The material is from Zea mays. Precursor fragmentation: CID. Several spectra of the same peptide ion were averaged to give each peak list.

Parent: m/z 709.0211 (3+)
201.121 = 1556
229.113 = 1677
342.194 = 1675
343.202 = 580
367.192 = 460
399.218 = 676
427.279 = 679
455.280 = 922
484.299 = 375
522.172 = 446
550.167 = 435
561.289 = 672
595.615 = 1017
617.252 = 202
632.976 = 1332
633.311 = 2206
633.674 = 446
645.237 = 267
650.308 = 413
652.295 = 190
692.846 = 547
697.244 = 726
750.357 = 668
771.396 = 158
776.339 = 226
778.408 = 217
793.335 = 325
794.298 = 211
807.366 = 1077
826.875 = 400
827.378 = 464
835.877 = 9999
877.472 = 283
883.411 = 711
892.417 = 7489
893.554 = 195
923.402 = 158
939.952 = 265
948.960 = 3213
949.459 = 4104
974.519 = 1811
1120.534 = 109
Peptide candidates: {"DIILGDDDFFPVKPADYGK": "almost certain"}
Molecular formula: C99H145N21O31
Monoisotopic mass: 2124.0415 Da
Share of listed intensity explained: 86%
Bonds covered: 10 of 18
Order not fixed by the main ion series: D1-I2, D6-F9, P14-D16, Y17-K19
Marked peaks: 835.88 = y15^2+ | 892.42 = y16^2+ | 949.46 = y17^2+ isotope | 948.96 = y17^2+ | 633.31 = y17^3+ isotope | 974.52 = y9 | 229.11 = b2 | 342.19 = b3 | 201.12 = a2 | 632.98 = y17^3+ | 807.37 = y14^2+ | 455.28 = b4 | 883.41 = y16-18^2+ | 427.28 = a4 | 399.22 = internal ILGD | 561.29 = y10^2+ | 343.20 = b3 isotope | 827.38 = y15-18^2+ isotope | 367.19 = y3 | 650.31 = y6 | 826.88 = y15-18^2+ | 877.47 = y8 | 939.95 = y17-18^2+ | 778.41 = y7